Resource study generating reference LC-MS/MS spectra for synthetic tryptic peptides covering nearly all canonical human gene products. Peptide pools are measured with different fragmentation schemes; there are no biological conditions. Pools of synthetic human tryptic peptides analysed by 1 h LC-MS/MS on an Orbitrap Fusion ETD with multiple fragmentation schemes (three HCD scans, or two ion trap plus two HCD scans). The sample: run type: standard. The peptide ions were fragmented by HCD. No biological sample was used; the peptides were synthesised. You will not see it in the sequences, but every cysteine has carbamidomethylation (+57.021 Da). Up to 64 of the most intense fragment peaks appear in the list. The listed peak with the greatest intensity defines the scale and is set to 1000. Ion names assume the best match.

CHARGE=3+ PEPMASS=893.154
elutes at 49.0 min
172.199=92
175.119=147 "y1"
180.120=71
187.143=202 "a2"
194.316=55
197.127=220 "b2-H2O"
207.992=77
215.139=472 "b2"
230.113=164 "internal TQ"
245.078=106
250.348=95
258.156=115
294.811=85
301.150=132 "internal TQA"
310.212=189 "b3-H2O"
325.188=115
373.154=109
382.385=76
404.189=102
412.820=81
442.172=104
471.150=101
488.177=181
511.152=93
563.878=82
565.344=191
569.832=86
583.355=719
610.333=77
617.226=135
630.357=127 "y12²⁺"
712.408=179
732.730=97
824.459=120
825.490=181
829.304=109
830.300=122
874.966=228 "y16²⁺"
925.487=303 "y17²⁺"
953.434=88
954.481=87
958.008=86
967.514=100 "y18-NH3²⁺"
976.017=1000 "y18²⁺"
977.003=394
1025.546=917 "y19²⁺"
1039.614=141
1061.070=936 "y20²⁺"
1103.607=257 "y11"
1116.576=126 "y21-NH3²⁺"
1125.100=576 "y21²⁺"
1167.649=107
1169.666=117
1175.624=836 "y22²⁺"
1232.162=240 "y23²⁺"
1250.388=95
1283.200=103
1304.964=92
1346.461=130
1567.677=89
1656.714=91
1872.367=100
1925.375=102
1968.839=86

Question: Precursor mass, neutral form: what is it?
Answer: Multiplying (m/z − 1.00728) by 3 gives a neutral mass of 2676.440 Da.

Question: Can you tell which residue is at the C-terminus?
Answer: It is arginine (R).

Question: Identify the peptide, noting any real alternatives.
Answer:
1. LTITQAVTTTTTWRPSSTTTIAGLR 99%

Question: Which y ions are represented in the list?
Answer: y1, y11, y12, y16, y17, y18, y19, y20, y21, y22 and y23.

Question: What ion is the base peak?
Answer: The peak at m/z 976.017 is y18²⁺: the last 18 residues (TTTTTWRPSSTTTIAGLR), charge 2+.

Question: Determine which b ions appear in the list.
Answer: b2.

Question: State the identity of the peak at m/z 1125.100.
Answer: The peak at m/z 1125.100 belongs to y21²⁺, i.e. the last 21 residues (QAVTTTTTWRPSSTTTIAGLR), charge 2+.